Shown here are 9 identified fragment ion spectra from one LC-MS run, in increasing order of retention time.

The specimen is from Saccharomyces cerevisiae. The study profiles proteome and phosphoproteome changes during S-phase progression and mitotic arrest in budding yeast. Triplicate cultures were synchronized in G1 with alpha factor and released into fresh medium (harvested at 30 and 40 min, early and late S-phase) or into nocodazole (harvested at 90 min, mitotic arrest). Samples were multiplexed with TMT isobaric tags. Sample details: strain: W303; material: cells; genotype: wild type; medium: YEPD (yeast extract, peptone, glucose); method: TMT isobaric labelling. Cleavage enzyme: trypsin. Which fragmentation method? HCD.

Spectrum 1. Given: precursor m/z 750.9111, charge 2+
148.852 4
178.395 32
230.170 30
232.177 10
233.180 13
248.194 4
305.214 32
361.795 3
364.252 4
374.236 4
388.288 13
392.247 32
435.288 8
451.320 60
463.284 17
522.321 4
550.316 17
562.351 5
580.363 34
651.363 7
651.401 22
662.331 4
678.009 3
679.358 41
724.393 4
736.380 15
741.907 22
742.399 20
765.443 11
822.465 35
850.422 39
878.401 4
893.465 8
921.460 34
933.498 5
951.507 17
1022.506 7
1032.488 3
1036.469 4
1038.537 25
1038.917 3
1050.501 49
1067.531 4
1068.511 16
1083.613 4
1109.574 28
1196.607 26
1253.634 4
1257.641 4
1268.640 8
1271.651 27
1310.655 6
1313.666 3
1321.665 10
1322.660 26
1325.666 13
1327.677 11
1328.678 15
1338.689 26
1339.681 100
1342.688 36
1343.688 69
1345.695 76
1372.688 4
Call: (+304.21)-SASEGNAEK(+304.21) (0.99)
Chemical formula: C50[13C]14H107N13[15N]4O23 | Protein's organism: Saccharomyces cerevisiae
Explained peaks: 451.32 = y1; 580.36 = y2; 651.40 = y3; 765.44 = y4; 822.47 = y5; 951.51 = y6; 1038.54 = y7; 1109.57 = y8; 392.25 = b1; 463.28 = b2; 550.32 = b3; 679.36 = b4; 736.38 = b5; 850.42 = b6; 921.46 = b7; 1050.50 = b8; 562.35 = y2-H2O; 933.50 = y6-H2O; 1032.49 = b8-H2O; 364.25 = a1; 435.29 = a2; 522.32 = a3; 651.36 = a4; 893.47 = a7; 1022.51 = a8; 741.91 = precursor-H2O²⁺; 742.40 = precursor-NH3²⁺; 305.21 = intact tag

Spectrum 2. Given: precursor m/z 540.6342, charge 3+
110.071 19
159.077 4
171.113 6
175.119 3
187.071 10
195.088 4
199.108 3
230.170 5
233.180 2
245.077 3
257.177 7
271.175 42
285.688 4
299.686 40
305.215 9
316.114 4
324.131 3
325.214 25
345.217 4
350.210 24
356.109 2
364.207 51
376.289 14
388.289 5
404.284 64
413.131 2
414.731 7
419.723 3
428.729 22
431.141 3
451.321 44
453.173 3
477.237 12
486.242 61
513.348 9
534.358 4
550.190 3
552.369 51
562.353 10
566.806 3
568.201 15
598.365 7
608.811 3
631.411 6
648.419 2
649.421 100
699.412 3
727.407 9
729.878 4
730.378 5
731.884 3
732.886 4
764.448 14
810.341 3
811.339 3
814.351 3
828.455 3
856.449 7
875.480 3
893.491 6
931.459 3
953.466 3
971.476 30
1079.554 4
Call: (+304.21)-VHGEEDPTK(+304.21) (0.99)
Chemical formula: C58[13C]14H116N14[15N]4O23 | Protein's organism: Saccharomyces cerevisiae
Explained peaks: 451.32 = y1; 552.37 = y2; 649.42 = y3; 325.21 = y3²⁺; 764.45 = y4; 893.49 = y5; 1079.55 = y7; 608.81 = y8²⁺; 404.28 = b1; 271.18 = b2²⁺; 598.37 = b3; 299.69 = b3²⁺; 727.41 = b4; 364.21 = b4²⁺; 856.45 = b5; 428.73 = b5²⁺; 971.48 = b6; 486.24 = b6²⁺; 534.36 = y2-H2O; 631.41 = y3-H2O; 875.48 = y5-H2O; 419.72 = b5-H2O²⁺; 953.47 = b6-H2O; 477.24 = b6-H2O²⁺; 376.29 = a1; 513.35 = a2; 699.41 = a4; 828.46 = a5; 159.08 = GE-CO internal; 171.11 = PT-CO internal; 187.07 = GE internal; 195.09 = HG internal; 199.11 = PT internal; 245.08 = ED internal; 316.11 = GEE internal; 324.13 = HGE internal; 431.14 = GEED internal; 453.17 = HGEE internal; 110.07 = H immonium; 305.22 = intact tag

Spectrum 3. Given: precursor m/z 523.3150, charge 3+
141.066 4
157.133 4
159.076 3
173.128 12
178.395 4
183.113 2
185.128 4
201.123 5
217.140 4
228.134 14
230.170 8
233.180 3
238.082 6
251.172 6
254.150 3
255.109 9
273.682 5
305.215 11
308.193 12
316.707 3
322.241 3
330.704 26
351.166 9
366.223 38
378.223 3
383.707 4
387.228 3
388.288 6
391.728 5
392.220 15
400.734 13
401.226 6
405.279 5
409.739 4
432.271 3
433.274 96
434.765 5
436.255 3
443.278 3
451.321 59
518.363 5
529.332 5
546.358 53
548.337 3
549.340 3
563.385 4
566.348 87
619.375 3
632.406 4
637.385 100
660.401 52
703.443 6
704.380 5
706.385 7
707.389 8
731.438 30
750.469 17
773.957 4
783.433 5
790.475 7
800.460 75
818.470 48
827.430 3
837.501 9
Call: (+304.21)-QLNASLADK(+304.21) (0.99)
Chemical formula: C56[13C]14H120N14[15N]4O21 | Protein's organism: Saccharomyces cerevisiae
Explained peaks: 451.32 = y1; 566.35 = y2; 637.39 = y3; 750.47 = y4; 837.50 = y5; 433.27 = b1; 546.36 = b2; 660.40 = b3; 731.44 = b4; 818.47 = b5; 548.34 = y2-H2O; 619.38 = y3-H2O; 529.33 = b2-NH3; 800.46 = b5-H2O; 405.28 = a1; 518.36 = a2; 632.41 = a3; 703.44 = a4; 790.48 = a5; 141.07 = AS-H2O internal; 157.13 = LA-CO internal; 159.08 = AS internal; 173.13 = SL-CO internal; 183.11 = SL-H2O internal; 185.13 = LA internal; 201.12 = SL internal; 228.13 = LN internal; 305.22 = intact tag

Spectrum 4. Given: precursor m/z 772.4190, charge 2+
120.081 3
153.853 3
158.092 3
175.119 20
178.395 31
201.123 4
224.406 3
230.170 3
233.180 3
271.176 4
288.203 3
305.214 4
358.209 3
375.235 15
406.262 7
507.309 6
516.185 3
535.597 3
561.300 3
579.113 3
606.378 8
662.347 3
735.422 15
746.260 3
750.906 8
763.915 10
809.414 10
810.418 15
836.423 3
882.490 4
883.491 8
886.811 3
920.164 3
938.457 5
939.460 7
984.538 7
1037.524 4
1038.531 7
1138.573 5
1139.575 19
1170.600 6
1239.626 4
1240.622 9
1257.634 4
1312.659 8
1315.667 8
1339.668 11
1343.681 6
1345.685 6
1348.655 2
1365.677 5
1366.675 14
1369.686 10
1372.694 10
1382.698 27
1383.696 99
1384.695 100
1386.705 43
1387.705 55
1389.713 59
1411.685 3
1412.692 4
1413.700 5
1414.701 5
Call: (+304.21)-TTVEFTGESLR (0.99)
Chemical formula: C61[13C]7H111N15[15N]2O23 | Protein's organism: Saccharomyces cerevisiae
Explained peaks: 175.12 = y1; 288.20 = y2; 375.24 = y3; 561.30 = y5; 662.35 = y6; 809.41 = y7; 938.46 = y8; 1037.52 = y9; 1138.57 = y10; 406.26 = b1; 507.31 = b2; 606.38 = b3; 735.42 = b4; 882.49 = b5; 158.09 = y1-NH3; 271.18 = y2-NH3; 358.21 = y3-NH3; 120.08 = F immonium; 305.21 = intact tag

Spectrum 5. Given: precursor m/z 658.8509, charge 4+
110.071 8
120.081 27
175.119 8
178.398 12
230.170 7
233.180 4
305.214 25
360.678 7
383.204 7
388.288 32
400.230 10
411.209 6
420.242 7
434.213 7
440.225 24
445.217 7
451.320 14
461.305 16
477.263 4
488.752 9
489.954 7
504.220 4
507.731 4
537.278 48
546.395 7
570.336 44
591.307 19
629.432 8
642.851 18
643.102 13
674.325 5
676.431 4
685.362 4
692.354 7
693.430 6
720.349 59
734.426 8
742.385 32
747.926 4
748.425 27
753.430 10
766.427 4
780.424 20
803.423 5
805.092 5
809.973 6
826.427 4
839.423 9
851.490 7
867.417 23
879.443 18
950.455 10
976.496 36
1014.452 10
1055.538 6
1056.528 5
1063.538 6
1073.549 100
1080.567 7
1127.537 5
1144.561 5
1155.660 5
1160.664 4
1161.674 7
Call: (+304.21)-DGNEFM(+15.99)LK(+304.21)PPHGDGLPQR (0.99)
Chemical formula: C103[13C]14H184N28[15N]4O34S | Protein's organism: Saccharomyces cerevisiae
Explained peaks: 175.12 = y1; 400.23 = y3; 570.34 = y5; 685.36 = y6; 742.39 = y7; 879.44 = y8; 440.23 = y8²⁺; 976.50 = y9; 488.75 = y9²⁺; 1073.55 = y10; 537.28 = y10²⁺; 753.43 = y11²⁺; 809.97 = y12²⁺; 420.24 = b1; 477.26 = b2; 591.31 = b3; 720.35 = b4; 867.42 = b5; 1014.45 = b6; 1127.54 = b7; 780.42 = b8²⁺; 383.20 = y3-NH3; 1055.54 = y10-H2O; 1056.53 = y10-NH3; 950.46 = b6-CH4SO; 1063.54 = b7-CH4SO; 692.35 = a4; 839.42 = a5; 642.85 = precursor-CH4SO⁴⁺; 504.22 = PPHGD internal; 546.40 = LK(+304.21) internal; 693.43 = M(+15.99)LK(+304.21) internal; 110.07 = H immonium; 120.08 = F immonium; 305.21 = intact tag; 643.10 = precursor-CH4SO⁴⁺ iso1

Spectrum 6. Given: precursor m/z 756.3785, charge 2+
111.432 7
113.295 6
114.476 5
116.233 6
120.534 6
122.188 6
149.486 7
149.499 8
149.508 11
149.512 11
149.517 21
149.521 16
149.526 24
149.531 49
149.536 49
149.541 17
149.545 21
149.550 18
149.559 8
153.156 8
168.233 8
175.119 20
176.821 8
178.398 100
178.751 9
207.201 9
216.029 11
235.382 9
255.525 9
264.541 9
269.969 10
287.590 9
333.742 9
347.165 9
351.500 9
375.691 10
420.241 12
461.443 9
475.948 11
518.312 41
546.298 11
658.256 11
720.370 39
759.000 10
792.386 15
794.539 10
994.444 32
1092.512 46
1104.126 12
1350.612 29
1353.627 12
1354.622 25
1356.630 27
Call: (+304.21)-DWADSDMVIR (0.90)
Chemical formula: C59[13C]7H103N15[15N]2O21S | Protein's organism: Saccharomyces cerevisiae
Explained peaks: 175.12 = y1; 518.31 = y4; 720.37 = y6; 1092.51 = y9; 420.24 = b1; 792.39 = b4; 994.44 = b6

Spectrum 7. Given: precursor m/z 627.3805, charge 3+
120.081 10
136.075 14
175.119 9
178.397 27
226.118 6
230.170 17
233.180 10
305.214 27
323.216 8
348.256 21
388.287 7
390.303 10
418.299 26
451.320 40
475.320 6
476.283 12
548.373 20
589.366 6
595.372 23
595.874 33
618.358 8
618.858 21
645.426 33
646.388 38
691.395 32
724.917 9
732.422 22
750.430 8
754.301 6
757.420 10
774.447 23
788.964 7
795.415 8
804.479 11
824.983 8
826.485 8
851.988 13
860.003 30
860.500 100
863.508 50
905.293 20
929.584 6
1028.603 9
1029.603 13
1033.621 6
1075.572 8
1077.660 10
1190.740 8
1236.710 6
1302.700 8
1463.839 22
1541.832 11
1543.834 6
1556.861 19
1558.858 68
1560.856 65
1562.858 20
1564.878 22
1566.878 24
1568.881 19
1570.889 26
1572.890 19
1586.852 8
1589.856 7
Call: (+304.21)-IGTDIFGARPPK(+304.21) (0.99)
Chemical formula: C74[13C]14H144N18[15N]4O22 | Protein's organism: Saccharomyces cerevisiae
Explained peaks: 451.32 = y1; 548.37 = y2; 645.43 = y3; 323.22 = y3²⁺; 929.58 = y6; 595.37 = y8²⁺; 418.30 = b1; 475.32 = b2; 691.40 = b4; 804.48 = b5; 618.36 = b9²⁺; 390.30 = a1; 120.08 = F immonium; 305.21 = intact tag; 595.87 = y8²⁺ iso1

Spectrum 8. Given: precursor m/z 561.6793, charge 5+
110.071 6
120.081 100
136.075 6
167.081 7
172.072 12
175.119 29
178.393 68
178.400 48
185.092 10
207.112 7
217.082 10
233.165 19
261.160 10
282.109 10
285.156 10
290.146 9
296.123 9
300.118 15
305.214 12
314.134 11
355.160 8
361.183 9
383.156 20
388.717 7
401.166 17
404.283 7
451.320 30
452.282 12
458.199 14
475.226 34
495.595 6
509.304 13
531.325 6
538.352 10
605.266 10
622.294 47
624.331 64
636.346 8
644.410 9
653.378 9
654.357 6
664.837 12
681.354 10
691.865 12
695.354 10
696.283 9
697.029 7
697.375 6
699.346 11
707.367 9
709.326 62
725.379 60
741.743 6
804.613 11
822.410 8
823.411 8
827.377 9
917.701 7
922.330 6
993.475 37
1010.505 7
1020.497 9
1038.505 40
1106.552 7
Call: (+304.21)-FGDTPSEPSDTLFLGNLSFNADR (0.99)
Chemical formula: C118[13C]7H187N29[15N]2O42 | Protein's organism: Saccharomyces cerevisiae
Explained peaks: 175.12 = y1; 290.15 = y2; 361.18 = y3; 475.23 = y4; 622.29 = y5; 709.33 = y6; 822.41 = y7; 993.48 = y9; 1106.55 = y10; 452.28 = b1; 509.30 = b2; 624.33 = b3; 725.38 = b4; 1038.51 = b7; 458.20 = y4-NH3; 605.27 = y5-NH3; 707.37 = b4-H2O; 1020.50 = b7-H2O; 1010.51 = a7; 167.08 = PS-H2O internal; 172.07 = GN internal; 185.09 = PS internal; 217.08 = DT internal; 233.17 = LF-CO internal; 261.16 = LF internal; 282.11 = PSD-H2O internal; 285.16 = LGN internal; 296.12 = DTP-H2O internal; 300.12 = PSD internal; 314.13 = DTP internal; 401.17 = DTPS internal; 120.08 = F immonium; 305.21 = intact tag; 823.41 = y7 iso1

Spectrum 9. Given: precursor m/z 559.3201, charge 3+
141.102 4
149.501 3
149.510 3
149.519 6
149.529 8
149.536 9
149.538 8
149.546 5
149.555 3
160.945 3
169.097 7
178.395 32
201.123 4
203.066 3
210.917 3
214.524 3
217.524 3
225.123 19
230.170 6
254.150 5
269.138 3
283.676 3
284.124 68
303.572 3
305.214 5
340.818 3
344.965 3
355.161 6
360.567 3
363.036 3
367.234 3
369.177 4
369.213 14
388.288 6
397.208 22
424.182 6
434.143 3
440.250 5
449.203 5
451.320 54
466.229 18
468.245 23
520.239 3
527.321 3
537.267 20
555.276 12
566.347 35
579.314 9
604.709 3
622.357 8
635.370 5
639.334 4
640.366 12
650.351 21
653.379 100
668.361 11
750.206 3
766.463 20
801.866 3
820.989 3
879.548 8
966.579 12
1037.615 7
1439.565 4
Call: (+42.01)-SIPADIASLISDK(+304.21) (0.99)
Chemical formula: C68[13C]7H127N15[15N]2O25 | Protein's organism: Saccharomyces cerevisiae
Explained peaks: 451.32 = y1; 566.35 = y2; 283.68 = y2²⁺; 653.38 = y3; 766.46 = y4; 879.55 = y5; 966.58 = y6; 1037.62 = y7; 639.33 = b6; 635.37 = y3-H2O; 225.12 = b2-H2O; 284.12 = PAD internal; 397.21 = IPAD internal; 468.25 = PADIA internal; 555.28 = PADIAS internal; 305.21 = intact tag